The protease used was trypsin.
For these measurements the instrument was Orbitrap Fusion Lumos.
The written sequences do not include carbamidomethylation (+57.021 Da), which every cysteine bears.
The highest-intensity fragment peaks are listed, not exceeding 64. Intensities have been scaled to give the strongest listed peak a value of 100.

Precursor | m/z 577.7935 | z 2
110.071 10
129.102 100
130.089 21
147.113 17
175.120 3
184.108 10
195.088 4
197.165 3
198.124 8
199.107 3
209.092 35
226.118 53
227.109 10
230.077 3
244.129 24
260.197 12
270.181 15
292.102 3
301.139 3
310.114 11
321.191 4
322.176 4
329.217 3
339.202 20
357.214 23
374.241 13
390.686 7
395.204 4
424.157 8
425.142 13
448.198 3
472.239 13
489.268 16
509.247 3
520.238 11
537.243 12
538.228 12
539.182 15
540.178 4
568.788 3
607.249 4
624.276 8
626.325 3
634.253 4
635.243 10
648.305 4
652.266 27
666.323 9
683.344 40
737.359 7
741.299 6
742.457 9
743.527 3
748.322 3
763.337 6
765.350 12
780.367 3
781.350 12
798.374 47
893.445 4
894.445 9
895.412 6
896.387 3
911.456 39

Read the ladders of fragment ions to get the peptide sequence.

Converting the precursor at m/z 577.7935 (2+) to neutral mass gives 1153.572 Da.

The y series goes from the C-terminus, and its starting value is water plus a proton (19.018):
y1 147.113: +128.095 = K
y2 260.197: +113.084 = L/I
y3 374.241: +114.044 = N
y4 489.268: +115.027 = D
y5 626.325: +137.057 = H
y6 683.344: +57.019 = G
y7 798.374: +115.030 = a mass that would fit D
y8 911.456: +113.082 = L/I
The gap from the last y ion to the whole peptide (MH+) is 243.12, which corresponds to a gap, perhaps D + K, or R + S

b ladder, starting at 1.007 for a proton, read from the N-terminus:
b2 244.129: +243.122 = a gap, perhaps D + K, or R + S
b3 357.214: +113.085 = L/I
b4 472.239: +115.025 = a mass that would fit D
b6 666.323: +194.084 = a gap, perhaps G + H
b7 781.350: +115.027 = D
Subtracting water and the last b ion from MH+: 355.22 = a stretch that the mass alone does not identify

From these steps alone: [243.122 Da]L[115.025 Da]GHDNLK. Each L may be isoleucine.

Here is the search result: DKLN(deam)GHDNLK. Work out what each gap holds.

243.122 = DK (calculated 243.122)
115.025 = N(deam) (calculated 115.027)
The whole peptide comes to 1153.573 Da, against 1153.572 measured.

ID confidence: almost certain, 99%
What each peak is: [(110.071, "imm(H)"), (129.102, "y1-H2O"), (147.113, "y1"), (195.088, "internal GH"), (226.118, "b2-H2O"), (230.077, "internal DN"), (244.129, "b2"), (260.197, "y2"), (310.114, "internal N(deam)GH"), (329.217, "a3"), (339.202, "b3-H2O"), (357.214, "b3"), (374.241, "y3"), (390.686, "y7-H2O(2+)"), (424.157, "internal GHDN"), (425.142, "internal N(deam)GHD"), (448.198, "b8(2+)"), (472.239, "b4"), (489.268, "y4"), (568.788, "parent-H2O(2+)"), (626.325, "y5"), (648.305, "b6-H2O"), (666.323, "b6"), (683.344, "y6"), (763.337, "b7-H2O"), (780.367, "y7-H2O"), (781.350, "b7"), (798.374, "y7"), (893.445, "y8-H2O"), (911.456, "y8")]